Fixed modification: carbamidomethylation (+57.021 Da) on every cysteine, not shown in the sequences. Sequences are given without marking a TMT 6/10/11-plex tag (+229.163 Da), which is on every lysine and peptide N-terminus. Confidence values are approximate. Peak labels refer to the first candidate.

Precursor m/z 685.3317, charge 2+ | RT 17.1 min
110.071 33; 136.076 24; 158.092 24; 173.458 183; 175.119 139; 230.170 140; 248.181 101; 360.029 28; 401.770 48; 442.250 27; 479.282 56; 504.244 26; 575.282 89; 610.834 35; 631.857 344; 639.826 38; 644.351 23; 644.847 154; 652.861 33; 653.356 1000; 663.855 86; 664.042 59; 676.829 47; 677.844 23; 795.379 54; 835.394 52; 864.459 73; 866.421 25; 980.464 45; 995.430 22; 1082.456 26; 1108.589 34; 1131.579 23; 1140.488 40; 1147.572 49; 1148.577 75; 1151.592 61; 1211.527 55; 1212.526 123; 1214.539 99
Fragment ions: imm(Y) at 136.076 | y1-NH3 at 158.092 | y1 at 175.119 | whole tag at 230.170 | b2 at 504.244 | b3 at 575.282 | y6 at 795.379 | b5 at 835.394 | y7 at 866.421 | y8 at 980.464 | b6 at 995.430 | b7 at 1082.456
Rank 1: CNAPYCSLR
Certainty: 0.99
Modified residues: only the fixed ones
Chemical formula: C54[13C]4H93N16[15N]O17S2
Monoisotopic mass: 1368.6481 Da
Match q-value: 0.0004
Protein: Zinc finger HIT domain-containing protein 2 (ZNHIT2, Q9UHR6)
Protein's organism: Homo sapiens
Precursor neutral mass: 1368.649 Da

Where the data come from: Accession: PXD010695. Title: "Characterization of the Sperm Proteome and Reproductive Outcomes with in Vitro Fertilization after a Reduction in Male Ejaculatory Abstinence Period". The origin of the sample is Homo sapiens. Sample conditions: material: sperm from semen; clinical group: normal. Enzyme used for proteolysis: trypsin. Spectra were recorded on Orbitrap Fusion using HCD fragmentation.